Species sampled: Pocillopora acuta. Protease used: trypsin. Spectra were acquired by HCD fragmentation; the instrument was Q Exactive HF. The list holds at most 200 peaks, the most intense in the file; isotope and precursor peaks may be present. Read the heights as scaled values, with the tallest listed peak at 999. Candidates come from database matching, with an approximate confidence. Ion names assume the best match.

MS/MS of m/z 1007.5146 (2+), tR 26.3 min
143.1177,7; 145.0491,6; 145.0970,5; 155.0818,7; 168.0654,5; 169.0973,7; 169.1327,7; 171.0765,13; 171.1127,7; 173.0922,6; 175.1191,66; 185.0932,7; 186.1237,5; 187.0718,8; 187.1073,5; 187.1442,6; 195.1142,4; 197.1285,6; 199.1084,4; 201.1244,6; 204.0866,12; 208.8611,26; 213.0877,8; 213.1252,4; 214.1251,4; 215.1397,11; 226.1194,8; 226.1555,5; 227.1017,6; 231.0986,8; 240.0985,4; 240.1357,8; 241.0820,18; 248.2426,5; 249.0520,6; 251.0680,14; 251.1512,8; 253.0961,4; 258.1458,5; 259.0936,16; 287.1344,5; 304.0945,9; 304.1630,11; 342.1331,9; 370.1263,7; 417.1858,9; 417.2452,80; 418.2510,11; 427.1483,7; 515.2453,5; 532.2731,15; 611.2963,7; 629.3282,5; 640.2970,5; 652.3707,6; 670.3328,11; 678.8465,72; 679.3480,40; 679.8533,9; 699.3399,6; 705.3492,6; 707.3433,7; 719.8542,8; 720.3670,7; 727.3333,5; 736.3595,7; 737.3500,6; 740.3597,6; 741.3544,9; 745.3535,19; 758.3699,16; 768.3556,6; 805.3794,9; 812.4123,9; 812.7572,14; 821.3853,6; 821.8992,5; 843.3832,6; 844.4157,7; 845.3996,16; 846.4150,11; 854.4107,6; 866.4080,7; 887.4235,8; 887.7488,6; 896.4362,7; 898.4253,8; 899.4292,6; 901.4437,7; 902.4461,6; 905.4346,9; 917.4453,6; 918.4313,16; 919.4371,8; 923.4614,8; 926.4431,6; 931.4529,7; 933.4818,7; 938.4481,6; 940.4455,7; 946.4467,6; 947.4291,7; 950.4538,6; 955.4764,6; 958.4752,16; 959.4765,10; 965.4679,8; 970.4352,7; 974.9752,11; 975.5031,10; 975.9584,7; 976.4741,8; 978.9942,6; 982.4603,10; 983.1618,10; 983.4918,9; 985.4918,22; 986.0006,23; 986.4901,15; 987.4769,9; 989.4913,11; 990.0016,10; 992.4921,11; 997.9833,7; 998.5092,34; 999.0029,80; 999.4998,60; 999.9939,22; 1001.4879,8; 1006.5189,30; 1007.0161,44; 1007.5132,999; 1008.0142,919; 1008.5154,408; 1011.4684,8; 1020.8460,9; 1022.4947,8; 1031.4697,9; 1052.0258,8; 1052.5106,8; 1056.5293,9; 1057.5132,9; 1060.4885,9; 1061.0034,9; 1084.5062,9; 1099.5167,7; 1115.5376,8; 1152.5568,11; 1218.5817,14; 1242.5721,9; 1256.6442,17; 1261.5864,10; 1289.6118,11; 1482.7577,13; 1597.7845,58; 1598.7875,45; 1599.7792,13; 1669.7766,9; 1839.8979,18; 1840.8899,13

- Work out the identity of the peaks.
  y1 +R (175.1191); y2 +E (304.1630); y3 +I (417.2452); y4 +D (532.2731); y6 +PE (758.3699); y7 +S (845.3996); y8 +L (958.4752); y11^2+ +QNR (678.8465); y12^2+ +D (736.3595); b2 +IT (215.1397); b9 (1056.5293); b11 +LS (1256.6442); b13 +PE (1482.7577); b14 +D (1597.7845); b16 +IE (1839.8979); y2-NH3 (287.1344); y4-NH3 (515.2453); y6-H2O (740.3597); y11-NH3^2+ (670.3328); y14-NH3 (1669.7766); b2-H2O (197.1285); a2 (187.1442); precursor-H2O^2+ (998.5092); precursor-NH3^2+ (999.0029); precursor^2+ (1007.5132); internal SP (185.0932); internal PE-CO (199.1084); internal LS (201.1244); internal PE (227.1017); y3 13C (418.2510); y11^2+ 13C (679.3480); y11^2+ 13C2 (679.8533); y8 13C (959.4765); precursor-NH3^2+ 13C (999.4998); precursor-NH3^2+ 13C2 (999.9939); precursor^2+ 13C (1008.0142); precursor^2+ 13C2 (1008.5154); b14 13C (1598.7875); b14 13C2 (1599.7792); b16 13C (1840.8899)

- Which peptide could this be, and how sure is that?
  ITITNDQNRLSPEDIER (99%)

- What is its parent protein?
  Endoplasmic reticulum chaperone BIP (Q5FB18, Pocillopora damicornis), residues 531 to 547; the same sequence is also encoded elsewhere (other genes: 2).

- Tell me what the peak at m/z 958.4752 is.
  m/z 958.4752 = y8; the last 8 residues (LSPEDIER), charge 1+.

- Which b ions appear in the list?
  b2, b9, b11, b13, b14 and b16.